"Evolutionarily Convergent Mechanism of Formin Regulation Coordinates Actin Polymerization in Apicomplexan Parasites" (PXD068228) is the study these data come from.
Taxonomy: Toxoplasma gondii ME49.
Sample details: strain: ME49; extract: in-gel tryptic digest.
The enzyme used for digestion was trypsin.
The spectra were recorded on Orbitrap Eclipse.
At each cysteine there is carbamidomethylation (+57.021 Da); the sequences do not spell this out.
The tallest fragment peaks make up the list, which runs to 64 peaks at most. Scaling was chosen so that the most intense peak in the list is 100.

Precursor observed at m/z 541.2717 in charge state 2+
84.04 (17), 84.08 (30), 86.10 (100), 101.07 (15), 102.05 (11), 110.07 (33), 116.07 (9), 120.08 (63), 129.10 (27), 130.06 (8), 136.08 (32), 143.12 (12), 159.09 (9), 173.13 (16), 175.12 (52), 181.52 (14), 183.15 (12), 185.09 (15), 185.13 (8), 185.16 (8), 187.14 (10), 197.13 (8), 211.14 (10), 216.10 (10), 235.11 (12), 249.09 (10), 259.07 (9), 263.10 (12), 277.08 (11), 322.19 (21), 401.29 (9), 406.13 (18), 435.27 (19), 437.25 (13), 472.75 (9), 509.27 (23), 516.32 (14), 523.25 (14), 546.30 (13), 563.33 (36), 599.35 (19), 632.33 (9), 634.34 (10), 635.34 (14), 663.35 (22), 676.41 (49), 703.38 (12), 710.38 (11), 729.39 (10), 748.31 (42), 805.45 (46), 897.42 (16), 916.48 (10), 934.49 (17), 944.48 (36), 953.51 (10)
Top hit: M[Oxidation]EELQIFR
Est. probability: 0.99
PTMs: oxidation on M1 | Mass error: +1.4 ppm | Share of listed intensity explained: 49% | Backbone bonds with an ion: 7 of 7 | Measured neutral mass: 1080.529 Da
Fragment ions: y1+ 175.12 | y2+ 322.19 | y3+ 435.27 | y4+ 563.33 | y5+ 676.41 | y6+ 805.45 | y7+ 934.49 | b2+ 277.08 | b3+ 406.13 | y4-NH3+ 546.30 | y7-H2O+ 916.48 | b2-H2O+ 259.07 | a2+ 249.09 | parent-CH4SO++ 509.27 | immonium E-H2O 84.04 | immonium L/I 86.10 | immonium Q 101.07 | immonium E 102.05 | immonium F 120.08